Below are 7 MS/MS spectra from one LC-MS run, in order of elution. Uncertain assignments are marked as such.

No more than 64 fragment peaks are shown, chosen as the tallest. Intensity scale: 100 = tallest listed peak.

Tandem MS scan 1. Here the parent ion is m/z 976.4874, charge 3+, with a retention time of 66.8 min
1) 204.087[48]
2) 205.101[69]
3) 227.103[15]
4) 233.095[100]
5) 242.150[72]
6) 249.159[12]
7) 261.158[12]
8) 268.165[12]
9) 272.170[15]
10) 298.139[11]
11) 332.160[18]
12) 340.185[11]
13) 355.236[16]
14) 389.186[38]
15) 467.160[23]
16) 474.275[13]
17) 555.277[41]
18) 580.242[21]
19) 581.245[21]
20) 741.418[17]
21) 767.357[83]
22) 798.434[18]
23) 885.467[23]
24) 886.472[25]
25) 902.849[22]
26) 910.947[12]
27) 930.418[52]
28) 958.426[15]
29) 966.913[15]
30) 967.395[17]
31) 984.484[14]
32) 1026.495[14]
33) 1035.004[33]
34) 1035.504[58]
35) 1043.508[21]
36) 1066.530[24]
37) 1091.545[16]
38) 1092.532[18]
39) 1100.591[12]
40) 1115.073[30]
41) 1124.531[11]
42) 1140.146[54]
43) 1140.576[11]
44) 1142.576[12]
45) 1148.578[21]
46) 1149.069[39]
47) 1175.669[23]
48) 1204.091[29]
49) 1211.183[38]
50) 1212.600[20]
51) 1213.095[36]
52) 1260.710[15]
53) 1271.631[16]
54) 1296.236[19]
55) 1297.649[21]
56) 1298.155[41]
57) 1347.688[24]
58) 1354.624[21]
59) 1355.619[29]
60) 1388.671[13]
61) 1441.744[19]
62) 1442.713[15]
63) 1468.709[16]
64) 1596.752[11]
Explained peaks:
| m/z | ion |
|---|---|
| 233.095 | b2 |
| 767.357 | y7 |
| 242.150 | internal-IQ |
| 205.101 | a2 |
| 1035.504 | y19^2+i |
| 930.418 | y8 |
| 1298.155 | y24^2+i |
| 555.277 | y5 |
| 389.186 | b4 |
| 1213.095 | y22^2+i |
| 1035.004 | y19^2 |
| 1204.091 | y22-17^2 |
| 1347.688 | b13 |
| 1043.508 | y9 |
| 1148.578 | y21^2 |
| 1297.649 | y24^2 |
| 1212.600 | y22^2 |
| 332.160 | b3 |
| 1271.631 | y11 |
| 1091.545 | y20^2 |
| 984.484 | y18^2 |
| 910.947 | y17^2 |
| 1142.576 | y10 |
Peptide call: TMVGIQNITFAGNHGLEVIYPDGSTYK via the M+2 peak (80%); alternatively TMVGIQN[Deamidated]ITFAGNHGLEVIYPDGSTYK via the M+1 peak (15%)
Deamidation and a 13C precursor both add about 1 Da.
Organism: Psylliodes chrysocephalus

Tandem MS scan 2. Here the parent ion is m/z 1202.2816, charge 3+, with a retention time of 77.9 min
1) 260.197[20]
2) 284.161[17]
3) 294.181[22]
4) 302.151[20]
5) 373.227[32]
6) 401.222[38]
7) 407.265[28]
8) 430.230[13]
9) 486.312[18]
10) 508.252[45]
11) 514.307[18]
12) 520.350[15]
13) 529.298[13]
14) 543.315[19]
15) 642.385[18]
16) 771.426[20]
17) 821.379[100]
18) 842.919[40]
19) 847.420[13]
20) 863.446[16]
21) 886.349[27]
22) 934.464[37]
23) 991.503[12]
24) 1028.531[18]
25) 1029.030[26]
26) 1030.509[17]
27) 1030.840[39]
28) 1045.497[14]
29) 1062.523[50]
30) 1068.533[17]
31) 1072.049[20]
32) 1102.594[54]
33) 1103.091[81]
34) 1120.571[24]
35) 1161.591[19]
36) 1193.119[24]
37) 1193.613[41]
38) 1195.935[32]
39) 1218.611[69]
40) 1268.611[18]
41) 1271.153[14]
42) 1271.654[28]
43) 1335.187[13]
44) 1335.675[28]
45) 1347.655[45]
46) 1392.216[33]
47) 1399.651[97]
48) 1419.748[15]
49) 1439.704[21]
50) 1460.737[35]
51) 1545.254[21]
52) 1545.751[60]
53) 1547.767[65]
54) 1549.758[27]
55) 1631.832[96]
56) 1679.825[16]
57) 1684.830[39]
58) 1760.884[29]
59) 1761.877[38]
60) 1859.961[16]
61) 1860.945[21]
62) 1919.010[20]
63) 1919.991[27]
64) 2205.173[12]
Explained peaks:
| m/z | ion |
|---|---|
| 821.379 | y7 |
| 1399.651 | b12 |
| 1103.091 | y20^2+i |
| 1218.611 | y11 |
| 1547.767 | y14 |
| 1545.751 | y27^2+i |
| 1102.594 | y20^2 |
| 1062.523 | y9 |
| 1347.655 | y12 |
| 508.252 | y4 |
| 1193.613 | b21^2+i |
| 842.919 | y15^2 |
| 1684.830 | y15 |
| 401.222 | b4 |
| 934.464 | y8 |
| 1460.737 | y13 |
| 1195.935 | prec-17^3 |
| 373.227 | a4 |
| 1271.654 | b23^2+i |
| 407.265 | internal-PPVL |
| 1029.030 | b18^2+i |
| 1193.119 | b21^2 |
| 294.181 | internal-PPV |
| 1545.254 | y27^2 |
| 1919.010 | b17 |
| 1072.049 | b19^2 |
| 302.151 | b3 |
| 1161.591 | y10 |
| 1268.611 | b11 |
| 486.312 | a5 |
| 514.307 | b5 |
| 1028.531 | b18^2 |
| 863.446 | b8 |
| 520.350 | internal-PPVLI |
| 1271.153 | b23^2 |
| 1045.497 | y9-17 |
| 1335.187 | b24^2 |
| 991.503 | b9 |
Peptide call: LMGVLPDHQNYMPPVLIHSLEGVQLPTDFDAR via the M+2 peak (99%)
Molecular formula: C162H252N42O47S2
Matched intensity: 68%
Bond coverage: 17 of 31
Organism: Psylliodes chrysocephalus

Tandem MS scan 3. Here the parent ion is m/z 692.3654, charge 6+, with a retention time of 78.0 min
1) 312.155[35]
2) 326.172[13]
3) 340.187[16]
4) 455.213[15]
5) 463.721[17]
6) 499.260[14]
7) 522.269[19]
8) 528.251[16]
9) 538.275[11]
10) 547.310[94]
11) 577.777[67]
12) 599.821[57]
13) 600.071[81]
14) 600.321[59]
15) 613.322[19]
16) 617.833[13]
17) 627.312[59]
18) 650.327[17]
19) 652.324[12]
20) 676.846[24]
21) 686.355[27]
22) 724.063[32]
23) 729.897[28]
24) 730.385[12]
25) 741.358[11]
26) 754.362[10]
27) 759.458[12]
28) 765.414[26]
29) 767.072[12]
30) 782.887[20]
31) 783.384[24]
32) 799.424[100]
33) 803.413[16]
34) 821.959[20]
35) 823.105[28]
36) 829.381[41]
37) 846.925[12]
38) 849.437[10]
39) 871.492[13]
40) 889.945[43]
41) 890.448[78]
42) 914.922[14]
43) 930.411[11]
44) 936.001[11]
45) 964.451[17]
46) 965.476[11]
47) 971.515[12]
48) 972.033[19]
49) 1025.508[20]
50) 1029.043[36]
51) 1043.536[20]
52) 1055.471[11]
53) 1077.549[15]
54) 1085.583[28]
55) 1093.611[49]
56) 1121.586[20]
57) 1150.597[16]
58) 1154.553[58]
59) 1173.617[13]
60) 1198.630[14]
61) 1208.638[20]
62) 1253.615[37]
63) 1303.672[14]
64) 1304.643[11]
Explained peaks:
| m/z | ion |
|---|---|
| 799.424 | y22^3 |
| 547.310 | y10^2 |
| 577.777 | b10^2 |
| 627.312 | b11^2 |
| 1154.553 | b10 |
| 1093.611 | y10 |
| 829.381 | b7 |
| 1253.615 | b11 |
| 1029.043 | y19^2 |
| 724.063 | y20^3 |
| 1085.583 | y20^2 |
| 823.105 | y23^3 |
| 729.897 | y13^2 |
| 686.355 | y19^3 |
| 765.414 | y14^2 |
| 676.846 | b12^2 |
| 783.384 | b14-17^2 |
| 1208.638 | y11 |
| 782.887 | b14-18^2 |
| 821.959 | y15^2 |
| 1025.508 | b9 |
| 613.322 | y6 |
| 463.721 | b8^2 |
| 340.187 | internal-PEI |
| 455.213 | b8-17^2 |
| 1198.630 | y22^2 |
| 326.172 | internal-PVE |
| 871.492 | y16^2 |
| 767.072 | y21^3 |
| 971.515 | y18^2 |
| 936.001 | y17^2 |
| 741.358 | b13^2 |
Peptide call: VSNIHDYPVEVVETVAPEIDAEVLAHIDPNLRPPGNTK via the M+1 peak (99%)
Molecular formula: C184H291N49O60
Matched intensity: 58%
Bond coverage: 21 of 37
Organism: Psylliodes chrysocephalus

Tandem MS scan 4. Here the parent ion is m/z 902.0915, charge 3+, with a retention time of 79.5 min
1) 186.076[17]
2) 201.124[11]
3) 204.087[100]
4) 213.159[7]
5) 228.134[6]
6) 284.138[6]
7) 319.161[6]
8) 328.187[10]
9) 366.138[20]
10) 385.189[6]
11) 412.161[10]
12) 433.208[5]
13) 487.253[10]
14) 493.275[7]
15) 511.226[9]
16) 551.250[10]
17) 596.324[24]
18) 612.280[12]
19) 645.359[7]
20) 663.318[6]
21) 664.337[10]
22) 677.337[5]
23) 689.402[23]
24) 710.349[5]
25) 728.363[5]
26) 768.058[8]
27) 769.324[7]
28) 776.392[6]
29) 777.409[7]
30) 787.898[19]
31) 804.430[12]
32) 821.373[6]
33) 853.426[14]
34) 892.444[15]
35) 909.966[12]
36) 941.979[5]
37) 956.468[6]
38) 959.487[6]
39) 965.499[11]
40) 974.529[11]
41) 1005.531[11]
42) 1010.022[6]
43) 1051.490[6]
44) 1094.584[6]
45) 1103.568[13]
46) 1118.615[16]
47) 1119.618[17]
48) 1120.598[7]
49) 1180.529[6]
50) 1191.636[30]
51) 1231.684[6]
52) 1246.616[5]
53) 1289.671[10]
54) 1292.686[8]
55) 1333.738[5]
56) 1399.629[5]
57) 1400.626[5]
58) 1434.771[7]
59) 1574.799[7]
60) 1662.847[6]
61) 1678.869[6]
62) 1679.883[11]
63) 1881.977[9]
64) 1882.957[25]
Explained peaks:
| m/z | ion |
|---|---|
| 1051.490 | y10 |
| 1180.529 | y11 |
| 677.337 | y6 |
Peptide call: MNTFLESIMADGLVEDGTTTNEVSK via the M+2 peak (60%)

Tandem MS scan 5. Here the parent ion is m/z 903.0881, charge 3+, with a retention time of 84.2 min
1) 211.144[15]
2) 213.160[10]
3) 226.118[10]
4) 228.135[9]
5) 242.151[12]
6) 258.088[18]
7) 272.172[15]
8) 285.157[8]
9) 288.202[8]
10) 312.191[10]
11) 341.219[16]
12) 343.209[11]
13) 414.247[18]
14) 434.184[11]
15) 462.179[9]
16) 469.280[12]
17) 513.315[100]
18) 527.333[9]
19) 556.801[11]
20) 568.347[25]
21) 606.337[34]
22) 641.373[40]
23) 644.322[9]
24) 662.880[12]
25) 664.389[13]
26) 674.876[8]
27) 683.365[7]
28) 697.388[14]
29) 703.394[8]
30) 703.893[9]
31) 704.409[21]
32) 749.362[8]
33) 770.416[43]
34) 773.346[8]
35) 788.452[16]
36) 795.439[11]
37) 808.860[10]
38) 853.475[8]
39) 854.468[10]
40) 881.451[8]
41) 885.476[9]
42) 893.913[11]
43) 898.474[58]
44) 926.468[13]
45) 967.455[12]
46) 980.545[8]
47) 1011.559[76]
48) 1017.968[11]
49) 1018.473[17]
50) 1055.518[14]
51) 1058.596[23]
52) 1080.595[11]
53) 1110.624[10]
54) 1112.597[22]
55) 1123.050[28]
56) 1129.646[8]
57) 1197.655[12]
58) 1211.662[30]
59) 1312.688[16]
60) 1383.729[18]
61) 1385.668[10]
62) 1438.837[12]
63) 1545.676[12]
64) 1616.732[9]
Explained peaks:
| m/z | ion |
|---|---|
| 1123.050 | y20^2 |
| 414.247 | y4 |
| 258.088 | b3-18 |
| 1018.473 | y18^2+i |
| 272.172 | y2 |
| 1055.518 | y9 |
| 664.389 | y6 |
| 926.468 | y8 |
| 1545.676 | y13 |
| 242.151 | internal-GLA |
| 967.455 | y17^2 |
| 795.439 | y7 |
| 434.184 | a4 |
| 893.913 | y16^2 |
| 1017.968 | y18^2 |
| 343.209 | y3 |
| 312.191 | internal-PLT |
| 1385.668 | y12 |
| 808.860 | y14^2 |
| 462.179 | b4 |
| 527.333 | y5 |
| 1616.732 | y14 |
| 773.346 | y13^2 |
Peptide call: GSMWPLTFGLAC[Carbamidomethyl]C[Carbamidomethyl]AVEMMHIAAPR via the M+1 peak (99%)
Molecular formula: C118H184N32O31S5
Matched intensity: 27%
Bond coverage: 15 of 23
Organism: Psylliodes chrysocephalus

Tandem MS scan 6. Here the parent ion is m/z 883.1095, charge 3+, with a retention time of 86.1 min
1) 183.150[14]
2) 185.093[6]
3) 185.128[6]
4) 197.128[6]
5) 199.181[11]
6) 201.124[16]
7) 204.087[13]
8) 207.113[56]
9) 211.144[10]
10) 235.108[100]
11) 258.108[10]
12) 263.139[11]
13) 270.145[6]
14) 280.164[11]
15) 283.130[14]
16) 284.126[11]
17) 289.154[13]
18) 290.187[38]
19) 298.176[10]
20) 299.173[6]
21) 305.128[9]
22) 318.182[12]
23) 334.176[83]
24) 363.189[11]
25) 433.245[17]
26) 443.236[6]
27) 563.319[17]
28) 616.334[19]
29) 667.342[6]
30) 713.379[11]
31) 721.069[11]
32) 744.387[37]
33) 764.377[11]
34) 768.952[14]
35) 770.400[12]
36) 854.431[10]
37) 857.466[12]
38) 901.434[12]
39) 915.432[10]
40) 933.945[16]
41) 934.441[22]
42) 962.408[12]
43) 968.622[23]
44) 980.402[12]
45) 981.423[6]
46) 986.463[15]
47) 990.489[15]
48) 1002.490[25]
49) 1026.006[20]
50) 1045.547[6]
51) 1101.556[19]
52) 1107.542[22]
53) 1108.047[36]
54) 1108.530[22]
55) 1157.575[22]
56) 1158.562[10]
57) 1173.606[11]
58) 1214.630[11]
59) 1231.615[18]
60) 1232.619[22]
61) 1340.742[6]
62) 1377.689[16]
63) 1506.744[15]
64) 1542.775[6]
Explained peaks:
| m/z | ion |
|---|---|
| 235.108 | b2 |
| 334.176 | b3 |
| 207.113 | a2 |
| 1108.047 | y18^2+i |
| 1002.490 | y8 |
| 934.441 | y15^2+i |
| 1107.542 | y18^2 |
| 1026.006 | y17^2 |
| 1101.556 | y9 |
| 433.245 | b4 |
| 1377.689 | y11 |
| 201.124 | internal-SI |
| 933.945 | y15^2 |
| 990.489 | y16^2 |
| 1506.744 | y12 |
| 901.434 | y7 |
| 263.139 | internal-YV |
| 764.377 | y6 |
| 1214.630 | y10 |
| 667.342 | b6 |
| 185.128 | internal-AL |
Peptide call: AYVVYALC[Carbamidomethyl]SIEYLVTHNMQLMK via the M+1 peak (99%)
Molecular formula: C120H188N28O33S3
Matched intensity: 49%
Bond coverage: 13 of 21
Organism: Psylliodes chrysocephalus

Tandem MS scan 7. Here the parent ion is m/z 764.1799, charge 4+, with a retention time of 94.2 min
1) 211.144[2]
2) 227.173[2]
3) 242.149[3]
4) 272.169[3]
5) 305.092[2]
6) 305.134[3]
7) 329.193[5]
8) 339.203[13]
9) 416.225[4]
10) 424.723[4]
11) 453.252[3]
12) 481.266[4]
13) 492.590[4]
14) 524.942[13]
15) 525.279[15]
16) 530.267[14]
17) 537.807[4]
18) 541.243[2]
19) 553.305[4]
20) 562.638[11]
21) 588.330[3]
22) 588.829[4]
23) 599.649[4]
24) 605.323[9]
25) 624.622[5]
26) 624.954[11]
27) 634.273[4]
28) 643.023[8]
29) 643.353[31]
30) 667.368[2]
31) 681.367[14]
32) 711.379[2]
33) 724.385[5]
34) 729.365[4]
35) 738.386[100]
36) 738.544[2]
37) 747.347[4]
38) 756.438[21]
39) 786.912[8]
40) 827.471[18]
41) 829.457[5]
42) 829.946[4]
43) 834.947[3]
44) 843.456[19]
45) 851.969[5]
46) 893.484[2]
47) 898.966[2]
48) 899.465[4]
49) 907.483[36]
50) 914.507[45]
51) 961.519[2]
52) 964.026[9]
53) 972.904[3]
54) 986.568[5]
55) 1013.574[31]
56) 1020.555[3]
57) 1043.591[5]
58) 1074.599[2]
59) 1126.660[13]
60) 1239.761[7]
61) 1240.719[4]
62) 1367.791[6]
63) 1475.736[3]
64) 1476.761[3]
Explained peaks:
| m/z | ion |
|---|---|
| 738.386 | b13^2 |
| 914.507 | y9 |
| 907.483 | b16^2 |
| 643.353 | y6 |
| 1013.574 | y10 |
| 756.438 | y7 |
| 843.456 | b15^2 |
| 827.471 | y8 |
| 525.279 | b14^3+i |
| 681.367 | b12^2 |
| 530.267 | y5 |
| 1126.660 | y11 |
| 524.942 | b14^3 |
| 339.203 | internal-PLQ |
| 562.638 | b15^3 |
| 964.026 | b17^2 |
| 605.323 | b16^3 |
| 643.023 | b17^3 |
| 786.912 | b14^2 |
| 1239.761 | y12 |
| 1367.791 | y13 |
| 329.193 | y3 |
| 481.266 | b8^2 |
| 899.465 | b16-17^2+i |
| 492.590 | b13^3 |
| 424.723 | b7^2 |
| 537.807 | b9^2 |
| 416.225 | y4 |
| 588.829 | b10^2+i |
| 272.169 | y2 |
| 242.149 | internal-LQ |
| 588.330 | b10^2 |
| 1020.555 | b18^2 |
| 834.947 | b15-17^2 |
| 211.144 | internal-PL |
| 898.966 | b16-17^2 |
| 1074.599 | b9 |
| 227.173 | internal-II |
| 961.519 | b8 |
| 711.379 | b6 |
Peptide call: HAFEIIHLLTGENPLQILVSAIINSGPR via the M+1 peak (99%)
Molecular formula: C139H226N38O39
Matched intensity: 84%
Bond coverage: 20 of 27
Organism: Psylliodes chrysocephalus

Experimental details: The sample analysed here came from Psylliodes chrysocephalus. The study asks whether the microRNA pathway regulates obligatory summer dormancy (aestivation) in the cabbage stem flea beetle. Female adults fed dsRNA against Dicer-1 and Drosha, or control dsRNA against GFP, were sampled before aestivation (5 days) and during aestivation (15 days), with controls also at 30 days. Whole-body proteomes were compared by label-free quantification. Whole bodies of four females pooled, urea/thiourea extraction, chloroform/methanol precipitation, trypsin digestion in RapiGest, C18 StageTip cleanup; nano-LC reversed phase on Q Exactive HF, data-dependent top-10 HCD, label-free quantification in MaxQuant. Proteolysis was carried out with trypsin. Which fragmentation method? HCD.